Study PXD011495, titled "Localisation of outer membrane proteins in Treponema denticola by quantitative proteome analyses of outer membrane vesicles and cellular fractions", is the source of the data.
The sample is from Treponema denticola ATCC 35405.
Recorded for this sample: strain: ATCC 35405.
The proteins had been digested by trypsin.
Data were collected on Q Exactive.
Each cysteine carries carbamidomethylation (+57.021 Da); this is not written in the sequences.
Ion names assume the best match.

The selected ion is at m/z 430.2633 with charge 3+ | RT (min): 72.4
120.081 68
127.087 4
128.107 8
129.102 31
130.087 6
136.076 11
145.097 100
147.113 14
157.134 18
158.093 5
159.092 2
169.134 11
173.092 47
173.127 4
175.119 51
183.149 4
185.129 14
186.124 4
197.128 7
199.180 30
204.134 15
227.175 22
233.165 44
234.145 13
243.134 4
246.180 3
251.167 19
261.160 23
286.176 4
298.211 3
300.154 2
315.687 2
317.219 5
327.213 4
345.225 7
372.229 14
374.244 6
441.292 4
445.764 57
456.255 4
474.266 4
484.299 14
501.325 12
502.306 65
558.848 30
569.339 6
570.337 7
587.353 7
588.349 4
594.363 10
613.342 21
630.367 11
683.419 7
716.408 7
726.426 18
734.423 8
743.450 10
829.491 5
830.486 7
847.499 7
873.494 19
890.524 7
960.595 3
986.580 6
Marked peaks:
175.119: y1
501.325: y4
251.167: y4++
630.367: y5
315.687: y5++
743.450: y6
372.229: y6++
890.524: y7
445.764: y7++
502.306: y8++
558.848: y9++
594.363: y10++
173.092: b2
286.176: b3
158.093: y1-NH3
484.299: y4-NH3
613.342: y5-NH3
726.426: y6-NH3
873.494: y7-NH3
986.580: y8-NH3
145.097: a2
157.134: internal AI-CO
185.129: internal AI
199.180: internal IL-CO
227.175: internal IL
233.165: internal LF-CO
243.134: internal LE
261.160: internal LF
298.211: internal AIL
300.154: internal LEG
327.213: internal GLR
374.244: internal ILF
456.255: internal EGLR
120.081: imm F
First choice: TAILFLEGLRR 0.99
PTMs: none
Elemental formula: C59H101N17O15
Calculated monoisotopic mass: 1287.7663 Da
Intensity explained: 77%
Bonds covered: 8 of 10
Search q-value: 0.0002
Protein: Uncharacterized protein (TDE_1300, Q73N56)
Position in protein: 222-232
Organism: Treponema denticola
Observed mass: 1287.768 Da
Order not fixed by the main ion series: G8-R10